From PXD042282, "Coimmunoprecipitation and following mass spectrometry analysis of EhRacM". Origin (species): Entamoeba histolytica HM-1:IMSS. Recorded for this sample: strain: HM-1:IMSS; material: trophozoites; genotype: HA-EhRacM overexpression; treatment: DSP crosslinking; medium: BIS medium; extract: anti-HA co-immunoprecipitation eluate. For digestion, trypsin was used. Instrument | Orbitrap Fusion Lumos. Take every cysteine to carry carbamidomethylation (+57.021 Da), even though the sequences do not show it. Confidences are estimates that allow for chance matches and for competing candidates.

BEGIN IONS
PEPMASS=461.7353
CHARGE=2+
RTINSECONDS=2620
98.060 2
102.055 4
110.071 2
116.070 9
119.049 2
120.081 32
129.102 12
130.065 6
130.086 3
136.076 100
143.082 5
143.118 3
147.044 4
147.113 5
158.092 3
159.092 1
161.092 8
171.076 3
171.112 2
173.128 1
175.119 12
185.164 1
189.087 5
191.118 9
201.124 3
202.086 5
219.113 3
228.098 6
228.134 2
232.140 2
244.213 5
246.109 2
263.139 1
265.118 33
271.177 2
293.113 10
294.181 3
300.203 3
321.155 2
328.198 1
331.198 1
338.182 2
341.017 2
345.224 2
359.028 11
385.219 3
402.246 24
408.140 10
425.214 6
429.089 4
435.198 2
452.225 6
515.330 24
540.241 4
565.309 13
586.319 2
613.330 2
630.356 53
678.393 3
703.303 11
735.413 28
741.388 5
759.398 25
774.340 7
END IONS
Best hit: YEDIGGLR (99%)
PTMs: none; Theoretical neutral mass: 921.4556 Da; Precursor error: +0.5 ppm; Explained intensity: 57%; Bonds covered: 6 of 7; Measured neutral mass: 921.456 Da; Residues whose order the peaks leave open: G6-L7
Annotation: 102.055 -> immonium E; 136.076 -> immonium Y; 143.118 -> internal IG-CO; 158.092 -> y1-NH3+; 171.112 -> internal IG; 175.119 -> y1+; 228.134 -> internal IGG; 265.118 -> a2+; 271.177 -> y2-NH3+; 293.113 -> b2+; 328.198 -> y3-NH3+; 345.224 -> y3+; 385.219 -> y4-NH3+; 402.246 -> y4+; 408.140 -> b3+; 515.330 -> y5+; 613.330 -> y6-NH3+; 630.356 -> y6+; 741.388 -> y7-H2O+; 759.398 -> y7+
Probably co-isolated: STGLINYR (2+), giving 189.087 -> b2+; 246.109 -> b3+; 338.182 -> y2+; 452.225 -> y3+; 565.309 -> y4+; 586.319 -> b6+; 678.393 -> y5+; 735.413 -> y6+